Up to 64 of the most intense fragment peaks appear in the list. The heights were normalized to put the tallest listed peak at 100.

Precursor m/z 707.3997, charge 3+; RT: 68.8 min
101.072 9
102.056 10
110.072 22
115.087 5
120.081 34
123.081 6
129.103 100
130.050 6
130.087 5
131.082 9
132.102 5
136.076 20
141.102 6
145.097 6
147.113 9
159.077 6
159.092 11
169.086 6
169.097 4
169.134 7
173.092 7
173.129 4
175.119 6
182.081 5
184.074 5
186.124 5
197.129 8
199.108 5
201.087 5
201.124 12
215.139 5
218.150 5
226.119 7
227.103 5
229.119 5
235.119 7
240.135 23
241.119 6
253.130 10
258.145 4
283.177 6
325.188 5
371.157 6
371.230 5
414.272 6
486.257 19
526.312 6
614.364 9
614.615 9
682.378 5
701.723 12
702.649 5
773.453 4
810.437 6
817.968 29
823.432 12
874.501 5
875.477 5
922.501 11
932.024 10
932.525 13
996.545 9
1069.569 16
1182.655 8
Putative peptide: KELDPVQKLFVDKIREY
Match confidence: confident, 99%
Modifications: none | Elemental formula: C98H158N24O28 | Monoisotopic mass: 2119.1677 Da | Precursor error: +4.5 ppm | Intensity explained: 45% | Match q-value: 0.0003 | Precursor neutral mass: 2119.177 Da
Matched peaks: 182.081 [y1+]; 823.432 [y6+]; 922.501 [y7+]; 1069.569 [y8+]; 1182.655 [y9+]; 817.968 [y13++]; 875.477 [y14++]; 932.024 [y15++]; 996.545 [y16++]; 258.145 [b2+]; 371.230 [b3+]; 486.257 [b4+]; 682.378 [b6+]; 810.437 [b7+]; 526.312 [b9++]; 240.135 [b2-H2O+]; 241.119 [b2-NH3+]; 235.119 [b4-NH3++]; 701.723 [precursor-NH3+++]; 325.188 [PVQ internal]; 101.072 [immonium Q]; 102.056 [immonium E]; 120.081 [immonium F]; 136.076 [immonium Y]; 932.525 [y15++ M+1]

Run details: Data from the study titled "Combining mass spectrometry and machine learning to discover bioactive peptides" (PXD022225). Biological source: Mus musculus. Experimental condition: material: brain; strain: C57BL/KS; genotype: Lepr db/+; health: lean control; time: age 15 weeks. The workflow contained no protease digestion step. Fragmentation by HCD.